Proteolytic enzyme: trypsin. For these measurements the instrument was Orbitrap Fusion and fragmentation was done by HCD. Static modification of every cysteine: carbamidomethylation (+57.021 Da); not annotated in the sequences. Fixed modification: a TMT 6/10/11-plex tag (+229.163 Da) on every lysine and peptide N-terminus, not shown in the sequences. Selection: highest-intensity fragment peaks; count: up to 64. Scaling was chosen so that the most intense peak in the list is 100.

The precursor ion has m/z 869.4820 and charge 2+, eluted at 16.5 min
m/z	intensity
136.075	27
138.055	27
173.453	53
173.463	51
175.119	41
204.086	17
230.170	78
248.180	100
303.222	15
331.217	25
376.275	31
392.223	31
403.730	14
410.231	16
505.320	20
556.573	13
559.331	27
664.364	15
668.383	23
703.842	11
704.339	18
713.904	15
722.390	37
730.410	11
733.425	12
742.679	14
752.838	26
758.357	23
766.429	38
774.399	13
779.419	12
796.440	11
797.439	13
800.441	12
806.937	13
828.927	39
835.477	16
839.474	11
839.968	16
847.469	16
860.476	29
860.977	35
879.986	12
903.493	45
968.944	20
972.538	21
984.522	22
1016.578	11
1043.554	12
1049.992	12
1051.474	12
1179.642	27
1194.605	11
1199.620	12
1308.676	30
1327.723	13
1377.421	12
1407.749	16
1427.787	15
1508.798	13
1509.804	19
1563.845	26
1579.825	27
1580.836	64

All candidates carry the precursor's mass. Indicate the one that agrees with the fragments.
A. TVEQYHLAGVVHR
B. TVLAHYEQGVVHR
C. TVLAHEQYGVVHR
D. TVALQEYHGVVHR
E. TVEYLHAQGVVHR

E

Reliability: 99%
Interpreted peaks:
- 136.08: immonium Y
- 175.12: y1
- 230.17: cleaved tag
- 303.22: a1
- 331.22: b1
- 559.33: b3
- 664.36: b10(2+)
- 713.90: b11(2+)
- 722.39: b4
- 766.43: y7
- 835.48: b5
- 860.48: parent-H2O(2+)
- 860.98: parent-NH3(2+)
- 903.49: y8
- 972.54: b6
- 1016.58: y9
- 1043.55: b7
- 1179.64: y10
- 1308.68: y11
- 1327.72: b10
- 1407.75: y12
- 1563.85: b12